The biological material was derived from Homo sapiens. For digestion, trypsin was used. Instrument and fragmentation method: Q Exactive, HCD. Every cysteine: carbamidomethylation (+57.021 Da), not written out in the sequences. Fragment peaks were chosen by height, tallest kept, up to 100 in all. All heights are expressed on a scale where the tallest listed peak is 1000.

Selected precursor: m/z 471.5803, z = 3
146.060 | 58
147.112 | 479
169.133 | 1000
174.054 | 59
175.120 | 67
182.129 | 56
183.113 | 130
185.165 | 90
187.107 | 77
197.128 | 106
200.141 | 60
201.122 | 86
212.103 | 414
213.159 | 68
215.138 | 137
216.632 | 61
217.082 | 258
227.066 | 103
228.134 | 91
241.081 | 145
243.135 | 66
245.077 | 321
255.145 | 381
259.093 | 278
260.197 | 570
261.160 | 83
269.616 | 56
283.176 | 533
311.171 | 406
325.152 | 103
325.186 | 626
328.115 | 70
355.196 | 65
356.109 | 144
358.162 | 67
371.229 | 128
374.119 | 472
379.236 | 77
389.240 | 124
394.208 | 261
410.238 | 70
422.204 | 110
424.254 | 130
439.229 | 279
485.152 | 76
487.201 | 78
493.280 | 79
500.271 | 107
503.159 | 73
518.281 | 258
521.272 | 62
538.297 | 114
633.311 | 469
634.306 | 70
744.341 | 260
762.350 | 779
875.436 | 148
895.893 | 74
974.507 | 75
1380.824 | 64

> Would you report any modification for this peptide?
No modification to report.

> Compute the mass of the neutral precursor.
Computed: 1411.719 Da. Method: (m/z − 1.00728) × 3.

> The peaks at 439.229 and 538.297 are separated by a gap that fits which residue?
Here the gap is 99.068, a match for valine (V) with its residue mass of 99.068.

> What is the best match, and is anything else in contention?
1. GGPVQVLEDEELK (confidence 0.99)

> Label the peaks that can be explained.
147.112 y1+
169.133 internal-PV-CO
185.165 internal-VL-CO
197.128 internal-PV
200.141 internal-VQ-CO
212.103 b3+
213.159 internal-VL
215.138 internal-LE-CO
217.082 internal-ED-CO
227.066 internal-ED-H2O
228.134 internal-VQ
241.081 internal-EE-H2O
243.135 internal-LE
245.077 internal-ED
259.093 internal-EE
260.197 y2+
283.176 a4+
311.171 b4+
325.186 internal-PVQ
356.109 internal-EDE-H2O
358.162 internal-LED
371.229 y3-H2O+
374.119 internal-EDE
389.240 y3+
422.204 b5-NH3+
424.254 internal-PVQV
439.229 b5+
487.201 internal-LEDE
500.271 y4-H2O+
503.159 internal-EDEE
518.281 y4+
521.272 b6-NH3+
538.297 b6+
633.311 y5+
744.341 y6-H2O+
762.350 y6+
875.436 y7+
974.507 y8+

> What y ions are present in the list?
y1, y2, y3, y4, y5, y6, y7 and y8.

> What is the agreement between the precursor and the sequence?
m/z (calc) = 471.5804; error = -0.3 ppm.

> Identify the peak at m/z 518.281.
Peak at m/z 518.281, assigned y4+: the last 4 residues (EELK), charge 1+.